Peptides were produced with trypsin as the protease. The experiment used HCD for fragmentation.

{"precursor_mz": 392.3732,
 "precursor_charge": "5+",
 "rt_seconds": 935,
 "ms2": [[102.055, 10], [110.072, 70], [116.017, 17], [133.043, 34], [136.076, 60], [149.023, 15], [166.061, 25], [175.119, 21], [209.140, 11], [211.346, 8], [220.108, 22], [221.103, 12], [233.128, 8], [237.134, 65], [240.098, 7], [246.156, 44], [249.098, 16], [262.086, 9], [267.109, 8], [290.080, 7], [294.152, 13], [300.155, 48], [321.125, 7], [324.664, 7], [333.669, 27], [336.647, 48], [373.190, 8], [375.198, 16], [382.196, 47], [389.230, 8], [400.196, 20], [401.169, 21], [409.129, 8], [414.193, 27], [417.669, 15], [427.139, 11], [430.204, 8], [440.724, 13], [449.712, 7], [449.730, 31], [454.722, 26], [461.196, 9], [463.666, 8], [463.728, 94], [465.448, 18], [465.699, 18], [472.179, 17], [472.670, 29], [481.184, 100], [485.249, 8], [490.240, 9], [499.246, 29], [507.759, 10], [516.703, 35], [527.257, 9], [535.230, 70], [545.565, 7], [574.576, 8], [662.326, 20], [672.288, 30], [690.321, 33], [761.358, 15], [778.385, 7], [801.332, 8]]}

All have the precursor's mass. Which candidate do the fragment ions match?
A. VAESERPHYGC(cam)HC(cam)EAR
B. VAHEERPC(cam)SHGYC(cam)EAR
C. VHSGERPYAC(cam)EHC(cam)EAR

The answer is C. Matched b and y ion counts: 7 for A, 4 for B and 18 for C.

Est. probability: 0.99
Assignments: [(175.12, "y1"), (246.16, "y2"), (375.20, "y3"), (535.23, "y4"), (672.29, "y5"), (336.65, "y5 2+"), (801.33, "y6"), (401.17, "y6 2+"), (481.18, "y7 2+"), (321.13, "y7 3+"), (516.70, "y8 2+"), (545.57, "y13 3+"), (574.58, "y14 3+"), (237.13, "b2"), (333.67, "b6 2+"), (382.20, "b7 2+"), (463.73, "b8 2+"), (499.25, "b9 2+"), (472.18, "y7-H2O 2+"), (472.67, "y7-NH3 2+"), (324.66, "b6-H2O 2+"), (373.19, "b7-H2O 2+"), (454.72, "b8-H2O 2+"), (490.24, "b9-H2O 2+"), (209.14, "a2"), (249.10, "internal EH-H2O"), (262.09, "internal C(cam)E-CO"), (267.11, "internal EH"), (290.08, "internal C(cam)E"), (409.13, "internal C(cam)EH-H2O"), (427.14, "internal C(cam)EH"), (430.20, "internal SGER"), (102.06, "imm. E"), (110.07, "imm. H"), (133.04, "imm. C(cam)"), (136.08, "imm. Y")]